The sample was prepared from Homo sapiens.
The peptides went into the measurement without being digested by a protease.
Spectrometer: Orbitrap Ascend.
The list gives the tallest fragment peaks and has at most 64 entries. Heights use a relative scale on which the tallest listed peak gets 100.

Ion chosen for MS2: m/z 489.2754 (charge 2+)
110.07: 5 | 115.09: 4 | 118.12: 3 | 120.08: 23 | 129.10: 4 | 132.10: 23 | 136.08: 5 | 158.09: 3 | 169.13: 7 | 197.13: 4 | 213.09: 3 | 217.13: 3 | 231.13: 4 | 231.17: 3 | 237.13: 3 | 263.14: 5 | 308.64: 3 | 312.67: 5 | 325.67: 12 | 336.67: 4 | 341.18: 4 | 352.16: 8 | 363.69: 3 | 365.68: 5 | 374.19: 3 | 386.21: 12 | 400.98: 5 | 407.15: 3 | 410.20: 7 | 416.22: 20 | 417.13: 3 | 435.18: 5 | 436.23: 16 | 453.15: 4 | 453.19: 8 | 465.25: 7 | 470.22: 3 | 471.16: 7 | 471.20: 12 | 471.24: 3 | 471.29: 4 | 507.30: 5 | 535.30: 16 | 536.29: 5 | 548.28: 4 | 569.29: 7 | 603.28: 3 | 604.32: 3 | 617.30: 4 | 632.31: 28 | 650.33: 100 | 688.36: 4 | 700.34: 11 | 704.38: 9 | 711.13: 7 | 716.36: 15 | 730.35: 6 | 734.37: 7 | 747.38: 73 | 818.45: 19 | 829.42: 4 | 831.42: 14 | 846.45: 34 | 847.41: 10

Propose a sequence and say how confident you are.
1. NALHVDPVL	very strong, 99%

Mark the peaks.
{"b6": 650.33, "b7": 747.38, "b8": 846.45, "b6-H2O": 632.31, "y1": 132.10, "a8": 818.45, "b4": 436.23, "b5": 535.30, "b6++": 325.67, "internal HVD": 352.16, "internal LHVD": 465.25, "internal PV-CO": 169.13, "b7-NH3": 730.35, "H immonium": 110.07, "a5": 507.30, "b7-NH3++": 365.68, "b8-NH3": 829.42, "internal PV": 197.13, "b7++": 374.19, "y2": 231.17, "internal DP": 213.09, "a2": 158.09, "internal HV": 237.13}
Probable co-eluting peptide: FPDKEVML (2+, m/z 489.75): y2 263.14, b5 617.30, b6 716.36, y6 734.37, y7 831.42, b7 847.41